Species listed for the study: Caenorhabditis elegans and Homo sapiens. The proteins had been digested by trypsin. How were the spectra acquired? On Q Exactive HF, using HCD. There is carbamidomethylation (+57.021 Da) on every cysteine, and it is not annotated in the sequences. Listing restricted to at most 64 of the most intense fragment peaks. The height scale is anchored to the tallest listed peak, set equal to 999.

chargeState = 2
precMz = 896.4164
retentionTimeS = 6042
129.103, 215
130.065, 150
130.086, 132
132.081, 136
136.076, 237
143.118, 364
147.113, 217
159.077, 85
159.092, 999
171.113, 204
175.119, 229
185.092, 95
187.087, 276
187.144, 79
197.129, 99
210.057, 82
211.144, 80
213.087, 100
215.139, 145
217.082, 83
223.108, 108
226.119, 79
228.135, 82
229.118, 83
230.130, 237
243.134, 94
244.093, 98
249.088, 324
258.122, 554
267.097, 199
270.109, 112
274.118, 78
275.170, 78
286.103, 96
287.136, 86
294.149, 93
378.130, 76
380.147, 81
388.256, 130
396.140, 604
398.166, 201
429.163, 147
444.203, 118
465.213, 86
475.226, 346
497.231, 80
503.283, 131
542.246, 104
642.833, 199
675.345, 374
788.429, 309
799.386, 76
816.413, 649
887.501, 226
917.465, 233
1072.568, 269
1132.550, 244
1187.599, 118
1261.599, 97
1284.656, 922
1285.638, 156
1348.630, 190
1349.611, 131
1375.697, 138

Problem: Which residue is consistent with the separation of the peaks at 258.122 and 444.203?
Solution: A difference of 186.081 is observed; it matches tryptophan (W), residue mass 186.079.

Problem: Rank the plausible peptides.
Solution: AWWSESQTPSEDLQK - 99%

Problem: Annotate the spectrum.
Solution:
147.113	y1
275.170	y2
388.256	y3
503.283	y4
816.413	y7
917.465	y8
1132.550	y10
1261.599	y11
1348.630	y12
258.122	b2
444.203	b3
129.103	y1-H2O
130.086	y1-NH3
799.386	y7-NH3
230.130	a2
429.163	internal PSED
542.246	internal PSEDL
159.092	immonium W

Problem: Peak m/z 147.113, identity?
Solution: Peak m/z 147.113 -> y1: the last residue (K), charge 1+.

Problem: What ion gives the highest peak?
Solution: What appears at m/z 159.092 is immonium W, namely the immonium ion of tryptophan.

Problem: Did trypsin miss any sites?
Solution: The peptide contains none.

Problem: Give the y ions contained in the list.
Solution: y1, y2, y3, y4, y7, y8, y10, y11 and y12.